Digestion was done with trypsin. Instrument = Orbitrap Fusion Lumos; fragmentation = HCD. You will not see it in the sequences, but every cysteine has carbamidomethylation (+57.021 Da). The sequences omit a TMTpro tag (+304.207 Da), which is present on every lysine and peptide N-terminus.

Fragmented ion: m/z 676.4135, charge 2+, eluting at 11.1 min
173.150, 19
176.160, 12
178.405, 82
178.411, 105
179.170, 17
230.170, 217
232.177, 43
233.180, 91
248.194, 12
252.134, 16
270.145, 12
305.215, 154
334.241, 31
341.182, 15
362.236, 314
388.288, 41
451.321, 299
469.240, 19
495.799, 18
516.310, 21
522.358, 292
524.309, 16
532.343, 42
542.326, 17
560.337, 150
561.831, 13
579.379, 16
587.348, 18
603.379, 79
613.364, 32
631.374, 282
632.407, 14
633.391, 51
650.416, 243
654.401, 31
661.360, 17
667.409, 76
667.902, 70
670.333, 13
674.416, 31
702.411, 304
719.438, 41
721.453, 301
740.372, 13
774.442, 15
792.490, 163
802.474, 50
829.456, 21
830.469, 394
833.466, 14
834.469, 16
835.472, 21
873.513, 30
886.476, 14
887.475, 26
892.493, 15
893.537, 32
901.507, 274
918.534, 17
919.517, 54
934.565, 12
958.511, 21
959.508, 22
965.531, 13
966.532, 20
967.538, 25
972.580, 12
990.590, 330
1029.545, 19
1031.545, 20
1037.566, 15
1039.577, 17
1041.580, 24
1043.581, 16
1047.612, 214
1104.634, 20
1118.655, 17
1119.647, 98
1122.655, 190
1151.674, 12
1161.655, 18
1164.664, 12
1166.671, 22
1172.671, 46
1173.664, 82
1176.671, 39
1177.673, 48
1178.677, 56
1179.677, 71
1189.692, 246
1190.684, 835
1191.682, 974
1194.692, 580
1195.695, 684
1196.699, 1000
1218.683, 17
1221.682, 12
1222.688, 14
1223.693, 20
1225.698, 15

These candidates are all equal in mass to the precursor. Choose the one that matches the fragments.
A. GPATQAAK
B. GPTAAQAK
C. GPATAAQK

Answer: B
Per candidate, the matched b and y ions number 10 for A, 14 for B and 11 for C.

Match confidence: very high, 99%
Fragment ions:
451.321,y_1
522.358,y_2
650.416,y_3
721.453,y_4
792.490,y_5
893.537,y_6
990.590,y_7
495.799,y_7++
362.236,b_1
560.337,b_3
631.374,b_4
702.411,b_5
830.469,b_6
901.507,b_7
632.407,y_3-H2O
633.391,y_3-NH3
972.580,y_7-H2O
542.326,b_3-H2O
613.364,b_4-H2O
334.241,a_1
532.343,a_3
603.379,a_4
674.416,a_5
802.474,a_6
873.513,a_7
667.409,prec-H2O++
667.902,prec-NH3++
252.134,int PTA-H2O
270.145,int PTA
341.182,int PTAA
469.240,int PTAAQ
305.215,tag ion